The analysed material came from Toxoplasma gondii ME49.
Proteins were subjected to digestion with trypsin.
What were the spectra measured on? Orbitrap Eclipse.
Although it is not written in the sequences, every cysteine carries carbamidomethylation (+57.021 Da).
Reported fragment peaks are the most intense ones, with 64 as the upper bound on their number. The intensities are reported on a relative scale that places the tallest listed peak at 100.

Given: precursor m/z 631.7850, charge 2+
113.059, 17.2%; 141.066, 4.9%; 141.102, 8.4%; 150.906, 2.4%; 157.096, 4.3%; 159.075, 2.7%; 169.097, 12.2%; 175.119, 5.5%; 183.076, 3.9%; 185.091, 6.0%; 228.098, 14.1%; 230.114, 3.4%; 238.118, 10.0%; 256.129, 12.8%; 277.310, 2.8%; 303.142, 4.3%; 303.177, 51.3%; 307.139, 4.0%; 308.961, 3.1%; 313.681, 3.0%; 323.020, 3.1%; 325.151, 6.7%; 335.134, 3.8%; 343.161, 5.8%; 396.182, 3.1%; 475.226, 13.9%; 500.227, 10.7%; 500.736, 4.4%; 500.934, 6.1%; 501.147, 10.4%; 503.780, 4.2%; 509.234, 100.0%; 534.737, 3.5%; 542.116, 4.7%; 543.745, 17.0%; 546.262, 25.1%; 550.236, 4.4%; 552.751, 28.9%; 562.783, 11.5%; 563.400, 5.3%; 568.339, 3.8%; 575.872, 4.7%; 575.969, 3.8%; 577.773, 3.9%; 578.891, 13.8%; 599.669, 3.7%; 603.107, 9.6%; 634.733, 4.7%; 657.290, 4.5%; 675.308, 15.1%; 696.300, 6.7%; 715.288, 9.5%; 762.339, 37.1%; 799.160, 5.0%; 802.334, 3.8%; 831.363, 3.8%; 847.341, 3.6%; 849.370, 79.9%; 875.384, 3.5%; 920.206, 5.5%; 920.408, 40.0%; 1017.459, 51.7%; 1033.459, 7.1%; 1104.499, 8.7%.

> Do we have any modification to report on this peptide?
No.

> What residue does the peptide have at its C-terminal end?
Arginine, i.e. R.

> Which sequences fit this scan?
- GTSPASSEAGDQR | very strong

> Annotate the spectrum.
175.119 (y1) | 303.177 (y2) | 475.226 (y4) | 546.262 (y5) | 675.308 (y6) | 762.339 (y7) | 849.370 (y8) | 920.408 (y9) | 1017.459 (y10) | 509.234 (y10++) | 1104.499 (y11) | 552.751 (y11++) | 159.075 (b2) | 343.161 (b4) | 657.290 (y6-H2O) | 831.363 (y8-H2O) | 500.227 (y10-H2O++) | 543.745 (y11-H2O++) | 141.066 (b2-H2O) | 228.098 (b3-H2O) | 325.151 (b4-H2O) | 141.102 (int(PA-CO)) | 157.096 (int(SP-CO)) | 169.097 (int(PA)) | 185.091 (int(SP)) | 238.118 (int(SPA-H2O)) | 256.129 (int(SPA))

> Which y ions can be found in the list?
y1, y2, y4, y5, y6, y7, y8, y9, y10 and y11.

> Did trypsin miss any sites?
Missed cleavages: none.